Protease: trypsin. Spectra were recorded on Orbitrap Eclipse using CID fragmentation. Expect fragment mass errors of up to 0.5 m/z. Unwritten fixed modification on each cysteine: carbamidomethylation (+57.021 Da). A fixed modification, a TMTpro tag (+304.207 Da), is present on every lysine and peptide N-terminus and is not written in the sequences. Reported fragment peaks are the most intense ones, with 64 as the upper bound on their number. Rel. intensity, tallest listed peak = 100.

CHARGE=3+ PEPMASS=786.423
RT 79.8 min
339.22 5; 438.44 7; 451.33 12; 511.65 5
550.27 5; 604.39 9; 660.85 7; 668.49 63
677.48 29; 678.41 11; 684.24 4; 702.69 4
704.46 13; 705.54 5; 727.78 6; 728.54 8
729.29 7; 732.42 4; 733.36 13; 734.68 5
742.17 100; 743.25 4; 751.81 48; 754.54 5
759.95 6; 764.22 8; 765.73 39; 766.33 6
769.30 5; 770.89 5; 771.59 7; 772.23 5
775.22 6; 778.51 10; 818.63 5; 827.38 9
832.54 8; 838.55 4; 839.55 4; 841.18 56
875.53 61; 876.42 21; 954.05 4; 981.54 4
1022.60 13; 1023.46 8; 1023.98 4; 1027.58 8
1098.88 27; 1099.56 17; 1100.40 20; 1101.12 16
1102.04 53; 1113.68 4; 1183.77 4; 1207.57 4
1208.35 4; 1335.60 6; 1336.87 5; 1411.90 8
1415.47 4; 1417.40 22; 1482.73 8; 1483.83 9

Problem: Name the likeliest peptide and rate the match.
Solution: ARGDGPWYQFPTPEK (high)

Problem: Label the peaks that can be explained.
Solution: 451.33 [y1]; 677.48 [y3]; 339.22 [y3(2+)]; 778.51 [y4]; 875.53 [y5]; 438.44 [y5(2+)]; 1022.60 [y6]; 827.38 [y11(2+)]; 704.46 [b4]; 1207.57 [b8]; 604.39 [b8(2+)]; 1335.60 [b9]; 668.49 [b9(2+)]; 1482.73 [b10]; 742.17 [b10(2+)]; 841.18 [b12(2+)]; 954.05 [b14(2+)]; 1027.58 [b7-17]; 678.41 [y3 13C]; 705.54 [b4 13C]; 876.42 [y5 13C]; 1023.46 [y6 13C]; 1483.83 [b10 13C]

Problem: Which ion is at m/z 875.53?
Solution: m/z 875.53: y5, the last 5 residues (PTPEK), charge 1+.

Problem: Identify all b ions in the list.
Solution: b4, b8, b9, b10, b12 and b14.

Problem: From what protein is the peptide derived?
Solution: NADH dehydrogenase [ubiquinone] 1 beta subcomplex subunit 5, mitochondrial (Ndufb5, Q9CQH3), residues 162 to 176.

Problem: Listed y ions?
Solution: y1, y3, y4, y5, y6 and y11.